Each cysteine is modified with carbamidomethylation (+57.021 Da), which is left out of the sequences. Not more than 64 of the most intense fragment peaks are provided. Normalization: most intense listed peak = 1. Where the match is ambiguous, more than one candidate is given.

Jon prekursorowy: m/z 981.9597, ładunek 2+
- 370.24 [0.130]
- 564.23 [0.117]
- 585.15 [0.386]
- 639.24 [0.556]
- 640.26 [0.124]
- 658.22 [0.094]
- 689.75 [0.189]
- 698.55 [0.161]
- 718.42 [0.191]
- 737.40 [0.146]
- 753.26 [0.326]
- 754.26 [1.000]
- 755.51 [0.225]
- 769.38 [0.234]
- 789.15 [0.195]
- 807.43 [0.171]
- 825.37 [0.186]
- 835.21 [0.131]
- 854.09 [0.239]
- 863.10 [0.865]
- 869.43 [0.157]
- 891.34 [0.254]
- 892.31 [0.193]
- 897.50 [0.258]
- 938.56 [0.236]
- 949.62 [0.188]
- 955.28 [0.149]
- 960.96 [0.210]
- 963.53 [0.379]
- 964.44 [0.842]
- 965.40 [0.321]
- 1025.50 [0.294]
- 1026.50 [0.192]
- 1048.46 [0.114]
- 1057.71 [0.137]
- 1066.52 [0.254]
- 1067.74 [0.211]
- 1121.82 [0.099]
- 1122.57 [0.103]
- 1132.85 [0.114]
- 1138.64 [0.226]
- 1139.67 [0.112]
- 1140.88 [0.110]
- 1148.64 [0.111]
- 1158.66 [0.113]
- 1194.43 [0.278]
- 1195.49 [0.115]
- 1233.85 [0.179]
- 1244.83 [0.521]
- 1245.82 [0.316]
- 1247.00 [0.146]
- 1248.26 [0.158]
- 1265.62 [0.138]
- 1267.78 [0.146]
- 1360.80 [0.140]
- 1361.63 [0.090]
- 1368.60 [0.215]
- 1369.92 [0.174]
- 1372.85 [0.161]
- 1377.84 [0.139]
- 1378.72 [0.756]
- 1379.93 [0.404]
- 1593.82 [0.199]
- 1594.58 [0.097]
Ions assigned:
* 370.24 = y3+
* 585.15 = y5+
* 698.55 = y6+
* 769.38 = y7+
* 807.43 = b8-H2O+
* 825.37 = b8+
* 897.50 = y8+
* 938.56 = b9+
* 1025.50 = y9+
* 1026.50 = y9+ isotope
* 1048.46 = b10-H2O+
* 1066.52 = b10+
* 1138.64 = y10+
* 1139.67 = y10+ isotope
* 1194.43 = b11+
* 1195.49 = b11+ isotope
* 1265.62 = b12+
* 1267.78 = y11+
* 1360.80 = b13-H2O+
* 1361.63 = b13-H2O+ isotope
* 1368.60 = y12+
* 1378.72 = b13+
* 1593.82 = b15+
Best candidate: SGSISYTELQQALSQMGY
Confidence in the match: very high, 99%
Mods: none
Calculated mass: 1961.9041 Da
Error: +0.4 ppm
Share of listed intensity explained: 33%
From protein: Peflin (PEF1, Q9UBV8)
Protein positions: 198-215
Organism: Homo sapiens
Observed mass: 1961.905 Da
Cleavage: one end was not made by the enzyme

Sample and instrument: The specimen is from Homo sapiens. Recorded for this sample: strain: Flp-In T-REx 293; material: cells; time: 3 h induction. The digestion used trypsin. The data come from LTQ Orbitrap Elite. Fragment tolerance: 0.5 m/z.